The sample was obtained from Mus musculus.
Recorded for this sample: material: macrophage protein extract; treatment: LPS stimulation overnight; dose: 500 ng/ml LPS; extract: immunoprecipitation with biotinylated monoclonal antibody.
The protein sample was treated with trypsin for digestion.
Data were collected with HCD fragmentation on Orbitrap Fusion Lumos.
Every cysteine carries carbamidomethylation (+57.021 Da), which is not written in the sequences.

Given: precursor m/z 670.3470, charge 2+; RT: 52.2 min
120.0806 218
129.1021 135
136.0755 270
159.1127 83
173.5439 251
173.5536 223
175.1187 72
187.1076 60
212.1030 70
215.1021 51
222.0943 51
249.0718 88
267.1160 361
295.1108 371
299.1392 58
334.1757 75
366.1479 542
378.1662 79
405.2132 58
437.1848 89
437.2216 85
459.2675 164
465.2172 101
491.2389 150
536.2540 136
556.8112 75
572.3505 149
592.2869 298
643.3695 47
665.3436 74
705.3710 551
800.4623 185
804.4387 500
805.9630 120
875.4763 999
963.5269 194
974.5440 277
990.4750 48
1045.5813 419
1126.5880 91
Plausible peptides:
1. MYAVAVITGQMR (99%)
Mods: none | Precursor mass error: +0.5 ppm | Intensity explained: 67% | Backbone bonds with an ion: 8 of 11 | Species: Mus musculus | Observed mass: 1338.679 Da | Order not shown by the fragments: M1-Y2, G9-M11
Fragment assignments:
175.12  y1
491.24  y4
592.29  y5
705.37  y6
804.44  y7
875.48  y8
974.54  y9
1045.58  y10
295.11  b2
366.15  b3
465.22  b4
536.25  b5
267.12  a2
437.22  a4
334.18  internal YAV
405.21  internal YAVA
136.08  immonium Y